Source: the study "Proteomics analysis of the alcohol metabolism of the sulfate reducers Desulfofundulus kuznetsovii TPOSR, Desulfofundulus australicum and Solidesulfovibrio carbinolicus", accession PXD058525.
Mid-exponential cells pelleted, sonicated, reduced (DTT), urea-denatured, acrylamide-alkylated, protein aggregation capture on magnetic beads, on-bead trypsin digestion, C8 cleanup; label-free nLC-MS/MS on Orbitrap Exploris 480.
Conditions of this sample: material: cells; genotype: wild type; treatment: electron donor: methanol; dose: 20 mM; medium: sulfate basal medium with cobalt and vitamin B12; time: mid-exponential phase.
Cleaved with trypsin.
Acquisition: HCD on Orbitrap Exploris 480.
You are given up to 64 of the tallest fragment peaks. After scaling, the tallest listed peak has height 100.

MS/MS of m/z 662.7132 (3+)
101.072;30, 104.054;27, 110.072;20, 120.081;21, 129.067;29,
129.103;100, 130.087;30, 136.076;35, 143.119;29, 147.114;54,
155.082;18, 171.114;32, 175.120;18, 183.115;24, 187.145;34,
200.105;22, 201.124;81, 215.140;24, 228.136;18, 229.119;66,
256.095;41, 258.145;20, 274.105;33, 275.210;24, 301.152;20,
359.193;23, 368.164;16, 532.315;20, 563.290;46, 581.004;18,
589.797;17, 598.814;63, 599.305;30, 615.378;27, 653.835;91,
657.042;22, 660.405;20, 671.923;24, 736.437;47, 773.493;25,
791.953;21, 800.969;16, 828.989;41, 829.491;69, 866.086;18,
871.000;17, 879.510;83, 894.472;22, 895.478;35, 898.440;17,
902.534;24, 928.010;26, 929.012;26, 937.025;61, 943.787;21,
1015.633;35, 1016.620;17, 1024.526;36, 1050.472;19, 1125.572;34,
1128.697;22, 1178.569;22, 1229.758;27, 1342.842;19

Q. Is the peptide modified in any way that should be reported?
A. Nope.

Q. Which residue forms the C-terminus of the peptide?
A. K (lysine).

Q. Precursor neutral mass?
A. In daltons, 1985.118, from (m/z − 1.00728) × 3.

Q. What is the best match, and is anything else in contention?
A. LDTGQELTLLELKKEQK (99%)

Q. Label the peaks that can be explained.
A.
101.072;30 imm. Q, 104.054;27 ?, 110.072;20 ?, 120.081;21 ?, 129.067;29 ?,
129.103;100 y_1-H2O, 130.087;30 y_1-NH3, 136.076;35 ?, 143.119;29 ?, 147.114;54 y_1,
155.082;18 ?, 171.114;32 ?, 175.120;18 ?, 183.115;24 ?, 187.145;34 ?,
200.105;22 ?, 201.124;81 a_2, 215.140;24 ?, 228.136;18 ?, 229.119;66 b_2,
256.095;41 int(DTG-H2O), 258.145;20 y_2-NH3, 274.105;33 int(DTG), 275.210;24 ?, 301.152;20 ?,
359.193;23 ?, 368.164;16 ?, 532.315;20 y_4, 563.290;46 ?, 581.004;18 ?,
589.797;17 ?, 598.814;63 ?, 599.305;30 ?, 615.378;27 y_10++, 653.835;91 ?,
657.042;22 precursor-NH3+++, 660.405;20 y_5, 671.923;24 y_11++, 736.437;47 y_12++, 773.493;25 y_6,
791.953;21 b_14++, 800.969;16 ?, 828.989;41 y_14++, 829.491;69 y_14++ M+1, 866.086;18 ?,
871.000;17 y_15-NH3++, 879.510;83 y_15++, 894.472;22 ?, 895.478;35 ?, 898.440;17 ?,
902.534;24 y_7, 928.010;26 y_16-H2O++, 929.012;26 ?, 937.025;61 y_16++, 943.787;21 ?,
1015.633;35 y_8, 1016.620;17 ?, 1024.526;36 ?, 1050.472;19 ?, 1125.572;34 ?,
1128.697;22 y_9, 1178.569;22 ?, 1229.758;27 y_10, 1342.842;19 y_11

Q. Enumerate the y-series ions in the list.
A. y1, y4, y5, y6, y7, y8, y9, y10, y11, y12, y14, y15 and y16.